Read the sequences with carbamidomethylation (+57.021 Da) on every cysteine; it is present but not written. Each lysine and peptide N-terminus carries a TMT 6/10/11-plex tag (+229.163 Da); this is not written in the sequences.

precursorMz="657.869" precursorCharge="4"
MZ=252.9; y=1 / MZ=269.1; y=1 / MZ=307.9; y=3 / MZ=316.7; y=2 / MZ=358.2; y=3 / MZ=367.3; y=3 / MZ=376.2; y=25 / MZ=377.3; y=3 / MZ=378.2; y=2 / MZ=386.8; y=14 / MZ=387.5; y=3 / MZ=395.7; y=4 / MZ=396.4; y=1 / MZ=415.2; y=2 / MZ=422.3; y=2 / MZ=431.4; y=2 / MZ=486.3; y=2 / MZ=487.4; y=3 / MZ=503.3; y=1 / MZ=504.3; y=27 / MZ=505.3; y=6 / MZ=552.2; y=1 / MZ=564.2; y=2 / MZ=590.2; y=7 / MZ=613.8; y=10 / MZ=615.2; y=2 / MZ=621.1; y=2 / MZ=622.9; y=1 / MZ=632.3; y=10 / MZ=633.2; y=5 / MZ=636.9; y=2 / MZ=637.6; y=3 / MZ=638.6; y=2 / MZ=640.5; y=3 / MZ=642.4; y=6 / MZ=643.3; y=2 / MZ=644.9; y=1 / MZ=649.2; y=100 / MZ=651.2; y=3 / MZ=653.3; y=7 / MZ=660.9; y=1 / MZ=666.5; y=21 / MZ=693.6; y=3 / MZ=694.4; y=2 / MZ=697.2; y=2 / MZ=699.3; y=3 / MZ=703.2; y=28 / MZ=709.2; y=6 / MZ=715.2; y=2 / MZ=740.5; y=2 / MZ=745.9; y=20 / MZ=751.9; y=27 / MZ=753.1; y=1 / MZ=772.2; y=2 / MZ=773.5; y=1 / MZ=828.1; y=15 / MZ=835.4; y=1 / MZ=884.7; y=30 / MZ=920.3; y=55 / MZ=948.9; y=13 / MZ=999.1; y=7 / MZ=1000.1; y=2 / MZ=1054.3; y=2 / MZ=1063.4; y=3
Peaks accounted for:
y1 +K 376.2
y2 +Q 504.3
y3 +Q 632.3
y4++ +T 367.3
y5++ +G 395.7
y6++ +A 431.4
y11++ 751.9
b4 699.3
b11++ 828.1
b12++ +L 884.7
b13++ +A 920.3
b14++ +G 948.9
b15++ +T 999.1
y2-H2O 486.3
y3-NH3 615.2
y1 isotope 377.3
y2 isotope 505.3
y3 isotope 633.2
Ranking:
1. LVQENQWLREELAGTQQK (99%)
Mods: only the fixed ones; Calculated mass: 2627.4437 Da; Explained intensity: 45%; Cleavages seen: 9 of 17; Organism: Mus musculus; Neutral mass: 2627.447 Da; Order not shown by the fragments: L1-E4, N5-W7, L8-E11

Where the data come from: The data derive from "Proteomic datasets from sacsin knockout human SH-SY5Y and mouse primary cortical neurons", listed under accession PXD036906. Derived from Mus musculus. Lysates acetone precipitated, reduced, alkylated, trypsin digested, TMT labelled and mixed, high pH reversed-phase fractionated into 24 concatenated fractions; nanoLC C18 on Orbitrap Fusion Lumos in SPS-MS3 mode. The sample was digested using trypsin. Ions fragmented via CID. The fragment scans are low resolution (about ±0.5 m/z).